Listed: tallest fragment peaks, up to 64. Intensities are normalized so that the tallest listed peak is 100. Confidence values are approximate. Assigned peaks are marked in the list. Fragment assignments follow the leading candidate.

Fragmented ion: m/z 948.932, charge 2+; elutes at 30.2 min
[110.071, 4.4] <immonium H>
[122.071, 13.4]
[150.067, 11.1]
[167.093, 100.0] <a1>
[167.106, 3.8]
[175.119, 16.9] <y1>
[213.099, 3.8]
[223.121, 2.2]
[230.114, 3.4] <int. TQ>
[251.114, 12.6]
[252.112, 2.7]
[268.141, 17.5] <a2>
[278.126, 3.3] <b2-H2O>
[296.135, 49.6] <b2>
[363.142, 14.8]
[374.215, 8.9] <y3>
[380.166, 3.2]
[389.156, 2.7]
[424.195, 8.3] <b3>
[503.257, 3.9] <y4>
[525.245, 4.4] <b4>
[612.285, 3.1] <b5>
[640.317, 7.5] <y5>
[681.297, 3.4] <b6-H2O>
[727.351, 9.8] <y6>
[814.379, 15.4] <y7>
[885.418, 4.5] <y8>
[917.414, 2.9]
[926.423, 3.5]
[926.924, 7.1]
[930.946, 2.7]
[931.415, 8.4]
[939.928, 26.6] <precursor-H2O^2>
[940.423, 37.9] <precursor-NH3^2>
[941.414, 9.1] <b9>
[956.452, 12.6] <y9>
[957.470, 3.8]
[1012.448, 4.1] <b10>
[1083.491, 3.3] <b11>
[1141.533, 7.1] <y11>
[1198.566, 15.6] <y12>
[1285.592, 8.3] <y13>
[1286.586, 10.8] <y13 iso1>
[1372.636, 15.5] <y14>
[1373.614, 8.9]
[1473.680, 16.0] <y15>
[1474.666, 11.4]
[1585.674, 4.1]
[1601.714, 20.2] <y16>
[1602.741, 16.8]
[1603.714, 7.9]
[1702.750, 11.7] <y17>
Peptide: H[Carbamidomethyl]TQTSSGGQAASSHEQAR
Confidence in the match: toss-up, 50%
Other candidates: [Carbamidomethyl]-HTQTSSGGQAASSHEQAR (toss-up, 40%)
These differ only in where the modification sits.
Protein match: Filaggrin (FLG, P20930)
Precursor neutral mass: 1895.849 Da

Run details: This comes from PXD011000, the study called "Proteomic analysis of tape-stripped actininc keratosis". The sample was sourced from Homo sapiens. Recorded for this sample: material: skin stratum corneum (tape strip); clinical group: normal skin. Protease: trypsin. Instrument: Q Exactive, HCD.